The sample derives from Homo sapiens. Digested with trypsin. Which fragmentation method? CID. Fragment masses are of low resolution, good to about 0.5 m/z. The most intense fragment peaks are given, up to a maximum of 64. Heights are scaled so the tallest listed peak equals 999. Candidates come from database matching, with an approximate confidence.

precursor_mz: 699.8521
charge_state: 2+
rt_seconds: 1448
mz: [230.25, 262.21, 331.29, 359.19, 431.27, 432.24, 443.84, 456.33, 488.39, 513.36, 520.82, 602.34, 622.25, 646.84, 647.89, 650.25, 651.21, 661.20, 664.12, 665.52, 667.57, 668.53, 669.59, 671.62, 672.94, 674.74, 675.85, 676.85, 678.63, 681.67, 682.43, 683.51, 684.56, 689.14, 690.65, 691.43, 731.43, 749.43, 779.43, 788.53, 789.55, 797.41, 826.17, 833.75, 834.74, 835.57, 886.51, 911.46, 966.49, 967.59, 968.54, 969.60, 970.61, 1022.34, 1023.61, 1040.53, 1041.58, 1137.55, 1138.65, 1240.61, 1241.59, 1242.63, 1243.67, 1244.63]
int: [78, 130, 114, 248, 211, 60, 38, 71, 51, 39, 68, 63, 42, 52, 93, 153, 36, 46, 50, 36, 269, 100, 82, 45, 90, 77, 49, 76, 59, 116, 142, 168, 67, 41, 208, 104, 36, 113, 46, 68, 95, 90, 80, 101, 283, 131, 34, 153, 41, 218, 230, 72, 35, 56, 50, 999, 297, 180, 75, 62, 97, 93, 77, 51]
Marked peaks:
262.21: y2
488.39: y4
602.34: y5
749.43: y6
886.51: y7
443.84: y7^2
1040.53: y9
520.82: y9^2
359.19: b1
456.33: b2
513.36: b3
650.25: b4
797.41: b5
911.46: b6
1137.55: b8
731.43: y6-H2O
779.43: b5-H2O
331.29: a1
622.25: a4
651.21: b4 13C
1041.58: y9 13C
1138.65: b8 13C
Candidate peptides:
1. [TMT6plex]-EPGHFNPESR (99%)
Calculated mass: 1397.6891 Da
Precursor mass error: +0.4 ppm
Cleavages seen: 7 of 9
Protein match: Leucine-rich repeat flightless-interacting protein 1 (LRRFIP1, Q32MZ4)
Species: Homo sapiens
Measured neutral mass: 1397.690 Da
Order taken from the database: P7-E8, S9-R10